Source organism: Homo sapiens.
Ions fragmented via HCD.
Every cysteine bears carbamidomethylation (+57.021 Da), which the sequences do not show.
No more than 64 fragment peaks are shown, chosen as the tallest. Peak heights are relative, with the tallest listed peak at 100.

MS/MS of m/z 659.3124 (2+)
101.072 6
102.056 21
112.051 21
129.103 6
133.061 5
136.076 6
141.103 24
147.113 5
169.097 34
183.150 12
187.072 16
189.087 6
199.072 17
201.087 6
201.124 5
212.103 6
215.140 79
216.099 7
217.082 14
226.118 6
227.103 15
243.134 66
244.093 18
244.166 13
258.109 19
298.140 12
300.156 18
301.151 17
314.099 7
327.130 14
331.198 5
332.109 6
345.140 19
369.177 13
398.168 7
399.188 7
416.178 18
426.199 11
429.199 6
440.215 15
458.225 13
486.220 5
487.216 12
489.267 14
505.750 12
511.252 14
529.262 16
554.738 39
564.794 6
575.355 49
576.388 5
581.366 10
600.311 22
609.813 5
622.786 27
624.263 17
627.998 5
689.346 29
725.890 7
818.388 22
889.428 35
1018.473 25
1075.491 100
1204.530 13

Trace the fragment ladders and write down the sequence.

Neutral mass 1316.610 Da (precursor m/z 659.3124, 2+).

y fragments, read from the C-terminus, starting with one water and one proton (19.018):
y1 147.113: +128.095 = K
y2 244.166: +97.053 = P
y3 331.198: +87.032 = S
y5 489.267: +158.069 = tentatively A + S, or G + T, order unknown
y7 689.346: +200.079 = tentatively A + E, order unknown
y8 818.388: +129.042 = E
y9 889.428: +71.040 = A
y10 1018.473: +129.045 = E
y11 1075.491: +57.018 = G
y12 1204.530: +129.039 = E
Whole peptide (MH+) minus the last y ion: 113.09 = L/I

b ladder, starting at 1.007 for a proton, read from the N-terminus:
b2 243.134: +242.127 = tentatively E + L/I, or K + N, order unknown
b3 300.156: +57.022 = G
b4 429.199: +129.043 = E

So far the sequence reads LEGEAE<gap 200.079><gap 158.069>SPK, with masses in place of the unread parts. Mass does not tell L from I, so L stands for either.

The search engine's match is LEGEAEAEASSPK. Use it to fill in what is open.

Gap 200.079 -> AE (200.080)
Gap 158.069 -> AS (158.069)
Calculated mass 1316.610 Da; observed 1316.610 Da.

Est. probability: 99%
Interpreted peaks:
147.113 → y1
244.166 → y2
331.198 → y3
489.267 → y5
689.346 → y7
818.388 → y8
889.428 → y9
1018.473 → y10
1075.491 → y11
1204.530 → y12
243.134 → b2
300.156 → b3
429.199 → b4
129.103 → y1-18
215.140 → a2
187.072 → int(EG)
201.087 → int(EA)
258.109 → int(GEA)
102.056 → Imm-E